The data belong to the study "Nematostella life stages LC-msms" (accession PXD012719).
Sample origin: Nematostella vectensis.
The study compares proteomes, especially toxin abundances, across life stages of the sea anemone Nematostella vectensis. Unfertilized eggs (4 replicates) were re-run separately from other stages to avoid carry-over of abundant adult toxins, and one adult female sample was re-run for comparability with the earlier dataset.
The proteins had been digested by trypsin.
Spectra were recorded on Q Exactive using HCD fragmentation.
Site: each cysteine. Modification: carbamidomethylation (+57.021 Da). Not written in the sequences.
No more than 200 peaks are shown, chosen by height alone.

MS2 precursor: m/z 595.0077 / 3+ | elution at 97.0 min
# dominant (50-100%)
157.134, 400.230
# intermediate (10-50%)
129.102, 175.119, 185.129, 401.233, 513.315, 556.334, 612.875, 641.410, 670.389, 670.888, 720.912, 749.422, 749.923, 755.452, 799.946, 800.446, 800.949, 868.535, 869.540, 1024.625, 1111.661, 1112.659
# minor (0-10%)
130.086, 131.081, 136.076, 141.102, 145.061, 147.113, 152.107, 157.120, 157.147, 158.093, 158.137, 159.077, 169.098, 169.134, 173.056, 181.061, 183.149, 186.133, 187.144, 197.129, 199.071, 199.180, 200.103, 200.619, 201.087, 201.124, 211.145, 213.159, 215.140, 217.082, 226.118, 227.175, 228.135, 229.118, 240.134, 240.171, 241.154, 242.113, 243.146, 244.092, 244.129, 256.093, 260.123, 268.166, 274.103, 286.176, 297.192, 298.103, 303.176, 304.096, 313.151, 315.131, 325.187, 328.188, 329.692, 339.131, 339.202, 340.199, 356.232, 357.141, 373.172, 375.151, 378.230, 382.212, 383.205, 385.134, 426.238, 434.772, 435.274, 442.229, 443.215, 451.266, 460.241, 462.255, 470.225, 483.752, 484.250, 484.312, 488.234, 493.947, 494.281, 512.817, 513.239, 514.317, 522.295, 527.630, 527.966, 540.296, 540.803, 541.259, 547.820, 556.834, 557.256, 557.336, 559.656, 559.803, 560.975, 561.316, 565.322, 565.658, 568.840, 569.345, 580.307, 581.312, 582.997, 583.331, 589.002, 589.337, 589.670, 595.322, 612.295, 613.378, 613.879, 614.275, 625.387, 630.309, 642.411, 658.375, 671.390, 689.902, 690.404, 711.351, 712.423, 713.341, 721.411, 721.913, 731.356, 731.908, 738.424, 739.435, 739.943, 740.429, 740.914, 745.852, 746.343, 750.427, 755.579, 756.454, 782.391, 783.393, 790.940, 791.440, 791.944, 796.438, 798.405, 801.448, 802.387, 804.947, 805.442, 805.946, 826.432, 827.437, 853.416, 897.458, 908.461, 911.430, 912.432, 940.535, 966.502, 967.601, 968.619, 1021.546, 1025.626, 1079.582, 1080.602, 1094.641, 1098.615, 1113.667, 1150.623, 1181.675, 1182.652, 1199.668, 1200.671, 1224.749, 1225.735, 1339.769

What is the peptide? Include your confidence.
{"ALTGTDLSGVLNKIPGAR": "near certain"}

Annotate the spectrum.
131.081 → internal TG-CO
145.061 → internal SG
157.134 → a2
158.093 → y1-NH3
158.137 → a2 isotope
159.077 → internal TG
175.119 → y1
183.149 → internal IP-CO
185.129 → b2
186.133 → b2 isotope
187.144 → internal LT-CO
197.129 → internal LT-H2O
199.071 → internal TD-H2O
200.619 → y4++
201.124 → internal LS
211.145 → internal IP
213.159 → internal VL
215.140 → internal LT
217.082 → internal TD
226.118 → internal PGA
228.135 → internal LN
229.118 → internal DL
242.113 → internal TGT-H2O
243.146 → internal NK
244.129 → internal SGV
256.093 → internal GTD-H2O
260.123 → internal TGT
268.166 → b3-H2O
274.103 → internal GTD
286.176 → b3
303.176 → y3
325.187 → b4-H2O
339.202 → internal IPGA
356.232 → internal LNK
373.172 → internal DLSG
375.151 → internal TGTD
378.230 → y7++
383.205 → y4-NH3
400.230 → y4
401.233 → y4 isotope
426.238 → b5-H2O
434.772 → y8++
435.274 → y8++ isotope
512.817 → y10++
513.315 → y5
514.317 → y5 isotope
541.259 → b6-H2O
547.820 → y11-NH3++
556.334 → y11++
556.834 → y11++ isotope
557.336 → y11++ 2nd isotope
589.002 → precursor-H2O+++
589.337 → precursor-H2O+++ isotope
589.670 → precursor-H2O+++ 2nd isotope
612.875 → y12++
613.378 → y12++ isotope
613.879 → y12++ 2nd isotope
641.410 → y6
642.411 → y6 isotope
670.389 → y13++
670.888 → y13++ isotope
671.390 → y13++ 2nd isotope
720.912 → y14++
721.411 → y14++ isotope
721.913 → y14++ 2nd isotope
738.424 → y7-NH3
749.422 → y15++
749.923 → y15++ isotope
750.427 → y15++ 2nd isotope
755.452 → y7
756.454 → y7 isotope
790.940 → y16-H2O++
791.440 → y16-H2O++ isotope
791.944 → y16-H2O++ 2nd isotope
796.438 → b17-NH3++
798.405 → b9-H2O
799.946 → y16++
800.446 → y16++ isotope
800.949 → y16++ 2nd isotope
801.448 → y16++ 3rd isotope
804.947 → b17++
805.442 → b17++ isotope
805.946 → b17++ 2nd isotope
868.535 → y8
869.540 → y8 isotope
967.601 → y9
1024.625 → y10
1025.626 → y10 isotope
1094.641 → y11-NH3
1111.661 → y11
1112.659 → y11 isotope
1113.667 → y11 2nd isotope
1224.749 → y12
1339.769 → y13

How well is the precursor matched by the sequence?
+0.7 ppm, based on a calculated m/z of 595.0073.

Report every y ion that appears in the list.
y1, y3, y4, y5, y6, y7, y8, y9, y10, y11, y12, y13, y14, y15 and y16.